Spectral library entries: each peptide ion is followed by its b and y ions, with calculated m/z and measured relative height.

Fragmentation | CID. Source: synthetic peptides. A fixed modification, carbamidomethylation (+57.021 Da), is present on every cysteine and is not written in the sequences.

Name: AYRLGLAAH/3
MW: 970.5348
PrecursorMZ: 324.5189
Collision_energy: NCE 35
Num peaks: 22
149.579 3 y3++
156.077 13 y1
196.108 4 b3++
206.121 8 y4++
227.114 8 y2
234.632 2 y5++
235.108 9 b2
252.650 5 b4++
281.161 20 b5++
291.174 2 y6++
298.151 56 y3
337.703 19 b6++
369.224 98 y7++
373.221 4 b7++
391.209 10 b3
408.740 3 b8++
411.235 19 y4
450.756 100 y8++
468.257 14 y5
504.293 7 b4
561.314 13 b5
674.398 2 b6

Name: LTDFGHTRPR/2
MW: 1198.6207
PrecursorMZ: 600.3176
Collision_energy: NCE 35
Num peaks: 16
272.172 7 y2
330.166 1 b3
333.693 3 y5++
362.204 2 y6++
428.273 2 y3
435.738 100 y7++
493.252 4 y8++
513.262 2 b9++
529.320 5 y4
534.256 1 b5
543.776 3 y9++
666.379 1 y5
671.315 3 b6
772.362 1 b7
928.464 6 b8
1025.516 2 b9

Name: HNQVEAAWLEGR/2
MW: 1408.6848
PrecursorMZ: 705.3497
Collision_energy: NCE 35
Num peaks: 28
232.140 10 y2
252.109 21 b2
361.183 8 y3
380.168 8 b3
401.714 4 y7++
466.235 4 y8++
474.267 15 y4
479.236 15 b4
515.769 10 y9++
525.262 100 b9++
579.799 8 y10++
589.783 8 b10++
608.279 15 b5
618.294 8 b11++
636.820 8 y11++
660.346 25 y5
679.316 33 b6
731.383 19 y6
750.353 15 b7
802.421 31 y7
931.463 54 y8
936.432 15 b8
1030.532 40 y9
1049.516 19 b9
1158.590 54 y10
1178.559 12 b10
1235.580 8 b11
1272.633 29 y11

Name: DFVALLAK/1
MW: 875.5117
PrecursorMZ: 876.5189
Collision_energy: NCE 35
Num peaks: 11
263.103 6 b2
331.234 23 y3
362.171 25 b3
433.208 46 b4
444.318 18 y4
515.355 25 y5
546.292 100 b5
614.424 32 y6
659.376 83 b6
730.413 51 b7
761.492 42 y7